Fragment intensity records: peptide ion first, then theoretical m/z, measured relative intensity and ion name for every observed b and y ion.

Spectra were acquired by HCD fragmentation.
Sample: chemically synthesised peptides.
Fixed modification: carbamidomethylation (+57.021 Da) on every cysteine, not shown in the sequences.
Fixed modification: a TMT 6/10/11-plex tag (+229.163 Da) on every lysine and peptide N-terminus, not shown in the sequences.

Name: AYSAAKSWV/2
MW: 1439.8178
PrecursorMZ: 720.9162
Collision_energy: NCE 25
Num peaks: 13
301.207 42 b1
464.271 24 b2
525.821 50 b6 2+
551.303 15 b3
569.337 40 b7 2+
622.340 17 b4
662.377 100 b8 2+
693.377 19 b5
748.456 15 y4
819.493 15 y5
890.530 7 y6
977.562 25 y7
1140.625 18 y8

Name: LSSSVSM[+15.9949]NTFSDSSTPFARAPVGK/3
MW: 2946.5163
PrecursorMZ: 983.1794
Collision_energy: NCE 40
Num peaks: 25
343.254 84 b1
376.276 47 y1
430.286 48 b2
433.297 48 y2
464.301 6 y7 2+
517.318 40 b3
532.366 8 y3
586.361 53 y9 2+
604.350 99 b4
629.418 100 y4
636.885 8 y10 2+
680.401 10 y11 2+
700.456 52 y5
703.419 65 b5
723.917 75 y12 2+
781.430 14 y13 2+
790.451 59 b6
824.946 9 y14 2+
898.481 21 y15 2+
937.486 9 b7
1006.026 9 y17 2+
1171.715 42 y9
1359.795 8 y11
1446.827 22 y12
1648.886 7 y14

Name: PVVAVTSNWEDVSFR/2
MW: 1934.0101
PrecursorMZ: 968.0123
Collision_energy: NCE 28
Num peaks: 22
175.119 26 y1
322.187 5 y2
409.219 16 y3
426.291 67 b2
508.288 100 y4
525.360 77 b3
596.397 60 b4
623.315 21 y5
695.465 53 b5
752.357 5 y6
796.513 23 b6
883.545 12 b7
938.437 7 y7
997.588 7 b8
1052.480 7 y8
1139.512 12 y9
1240.559 28 y10
1312.710 9 b10
1339.628 19 y11
1410.665 28 y12
1427.737 21 b11
1509.733 12 y13

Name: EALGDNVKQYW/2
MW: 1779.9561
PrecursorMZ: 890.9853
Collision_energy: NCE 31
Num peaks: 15
359.213 42 b1
430.250 34 b2
543.334 29 b3
600.355 13 b4
643.379 37 b8 2+
707.409 76 b9 2+
715.382 66 b5
788.940 100 b10 2+
829.425 16 b6
853.477 34 y4
928.494 30 b7
1066.588 48 y6
1238.637 30 y8
1351.721 21 y9
1422.758 24 y10

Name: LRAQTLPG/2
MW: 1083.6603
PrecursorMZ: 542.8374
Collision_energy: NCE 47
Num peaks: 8
173.092 100 y2
343.254 10 b1
349.729 18 b4 2+
400.253 13 b5 2+
499.355 5 b2
570.393 20 b3
698.451 8 b4
799.499 8 b5

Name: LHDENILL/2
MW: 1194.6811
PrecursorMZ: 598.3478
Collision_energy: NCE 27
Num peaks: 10
245.186 9 y2
362.695 2 b4 2+
419.716 82 b5 2+
476.258 100 b6 2+
480.313 1 b2
532.801 16 b7 2+
595.340 1 b3
724.383 2 b4
838.426 7 b5
951.510 8 b6

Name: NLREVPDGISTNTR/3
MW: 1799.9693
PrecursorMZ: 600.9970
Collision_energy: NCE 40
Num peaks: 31
175.119 41 y1
276.167 7 y2
307.203 29 b3 2+
344.213 18 b1
371.724 38 b4 2+
390.210 5 y3
421.258 16 b5 2+
457.297 18 b2
469.785 6 b6 2+
480.741 7 y9 2+
527.298 100 b7 2+
555.809 32 b8 2+
578.289 36 y5
612.351 15 b9 2+
655.867 13 b10 2+
672.847 1 y12 2+
691.373 6 y6
706.391 7 b11 2+
729.389 3 y13 2+
742.441 4 b4
748.395 97 y7
763.412 10 b12 2+
813.936 8 b13 2+
841.509 4 b5
863.422 21 y8
960.474 47 y9
1053.589 4 b7
1059.543 7 y10
1110.610 5 b8
1188.585 4 y11
1223.695 1 b9

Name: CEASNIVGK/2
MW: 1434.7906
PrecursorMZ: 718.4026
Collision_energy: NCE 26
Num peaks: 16
376.276 35 y1
390.201 23 b1
433.297 100 y2
519.243 59 b2
532.366 63 y3
590.281 26 b3
645.450 17 y4
677.313 25 b4
759.493 23 y5
791.356 47 b5
846.525 36 y6
904.440 58 b6
917.562 43 y7
1003.508 70 b7
1046.604 30 y8
1060.529 21 b8

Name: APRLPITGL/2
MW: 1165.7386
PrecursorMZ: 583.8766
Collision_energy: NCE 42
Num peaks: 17
132.102 33 y1
189.123 50 y2
290.171 35 y3
301.207 100 b1
334.226 13 b4 2+
382.753 30 b5 2+
439.295 17 b6 2+
489.819 17 b7 2+
500.308 33 y5
518.329 20 b8 2+
554.361 15 b3
613.392 7 y6
667.445 4 b4
764.498 2 b5
769.493 2 y7
866.546 43 y8
877.582 7 b6

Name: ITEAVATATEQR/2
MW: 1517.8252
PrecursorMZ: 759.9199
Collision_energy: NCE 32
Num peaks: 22
175.119 41 y1
303.178 95 y2
343.254 81 b1
432.220 3 y3
444.302 23 b2
533.268 6 y4
573.345 46 b3
604.305 8 y5
644.382 50 b4
705.353 14 y6
743.450 56 b5
776.390 31 y7
814.487 43 b6
875.458 24 y8
915.535 24 b7
946.495 42 y9
986.572 13 b8
1075.538 25 y10
1087.620 15 b9
1176.585 100 y11
1216.662 23 b10
1344.721 14 b11

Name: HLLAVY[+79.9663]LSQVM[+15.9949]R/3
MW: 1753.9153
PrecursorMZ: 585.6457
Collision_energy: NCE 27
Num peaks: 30
175.119 9 y1
275.144 3 y4 2+
297.202 20 b3 2+
318.660 4 y5 2+
322.154 10 y2
332.721 63 b4 2+
367.229 7 b1
375.202 5 y6 2+
382.255 16 b5 2+
421.223 12 y3
480.313 21 b2
496.717 5 y7 2+
503.770 100 b6 2+
546.251 36 y8 2+
549.281 20 y4
560.312 13 b7 2+
581.770 21 y9 2+
593.397 31 b3
603.828 6 b8 2+
636.313 48 y5
638.312 6 y10 2+
664.434 58 b4
667.857 4 b9 2+
717.391 5 b10 2+
749.397 25 y6
763.503 14 b5
992.427 40 y7
1006.532 7 b6
1091.495 9 y8
1162.533 5 y9

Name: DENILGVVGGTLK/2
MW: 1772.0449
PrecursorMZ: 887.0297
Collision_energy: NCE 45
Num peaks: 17
345.197 56 b1
376.276 47 y1
474.240 46 b2
489.360 13 y2
588.283 100 b3
590.407 5 y3
647.429 6 y4
701.367 31 b4
704.450 16 y5
803.519 9 y6
814.451 14 b5
871.472 25 b6
902.587 2 y7
959.609 6 y8
970.541 7 b7
1069.609 2 b8
1072.693 3 y9

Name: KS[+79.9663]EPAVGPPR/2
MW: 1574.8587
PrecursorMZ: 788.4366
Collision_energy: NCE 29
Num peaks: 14
175.119 13 y1
369.224 24 y3
426.246 37 y4
525.314 9 y5
575.817 6 b6 2+
587.428 26 b1
693.404 100 y7
701.381 8 b9 2+
822.447 44 y8
883.469 17 b3
989.445 6 y9
1051.559 5 b5
1150.627 11 b6
1207.649 9 b7